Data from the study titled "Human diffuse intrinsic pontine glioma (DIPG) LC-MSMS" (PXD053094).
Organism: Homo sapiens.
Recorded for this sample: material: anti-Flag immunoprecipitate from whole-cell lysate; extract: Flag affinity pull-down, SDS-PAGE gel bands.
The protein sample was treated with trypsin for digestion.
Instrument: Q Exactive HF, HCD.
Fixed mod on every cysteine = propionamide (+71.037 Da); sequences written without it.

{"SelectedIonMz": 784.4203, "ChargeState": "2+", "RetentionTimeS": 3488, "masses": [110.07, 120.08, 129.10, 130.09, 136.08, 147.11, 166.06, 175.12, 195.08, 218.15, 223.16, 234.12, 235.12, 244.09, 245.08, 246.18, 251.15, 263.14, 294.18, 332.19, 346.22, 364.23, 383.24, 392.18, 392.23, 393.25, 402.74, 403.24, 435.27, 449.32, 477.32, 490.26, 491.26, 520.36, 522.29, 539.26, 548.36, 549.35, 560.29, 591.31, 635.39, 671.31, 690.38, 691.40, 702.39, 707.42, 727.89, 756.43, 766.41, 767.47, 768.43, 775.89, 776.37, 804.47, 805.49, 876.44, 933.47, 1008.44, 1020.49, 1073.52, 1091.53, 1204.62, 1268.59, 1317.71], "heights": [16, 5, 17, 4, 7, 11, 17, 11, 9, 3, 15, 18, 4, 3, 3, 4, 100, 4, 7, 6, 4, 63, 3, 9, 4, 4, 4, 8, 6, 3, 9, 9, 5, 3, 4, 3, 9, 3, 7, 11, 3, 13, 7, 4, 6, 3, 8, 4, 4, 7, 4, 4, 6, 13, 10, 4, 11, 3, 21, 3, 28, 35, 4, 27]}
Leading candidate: LHILASGADVTSANAK - probable, 90%
Formula: C67H114N20O23 | Calculated mass: 1566.8366 Da | Mass error: -6.7 ppm | Bond coverage: 14 of 15 | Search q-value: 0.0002 | Organism: Homo sapiens | Measured neutral mass: 1566.826 Da
Fragment matches: 147.11 -> y1 | 218.15 -> y2 | 332.19 -> y3 | 403.24 -> y4 | 490.26 -> y5 | 591.31 -> y6 | 690.38 -> y7 | 876.44 -> y9 | 933.47 -> y10 | 1020.49 -> y11 | 1091.53 -> y12 | 1204.62 -> y13 | 1317.71 -> y14 | 727.89 -> y15++ | 251.15 -> b2 | 364.23 -> b3 | 477.32 -> b4 | 548.36 -> b5 | 635.39 -> b6 | 129.10 -> y1-H2O | 130.09 -> y1-NH3 | 1073.52 -> y12-H2O | 346.22 -> b3-H2O | 223.16 -> a2 | 449.32 -> a4 | 520.36 -> a5 | 244.09 -> int(GAD) | 435.27 -> int(HILA) | 110.07 -> imm(H)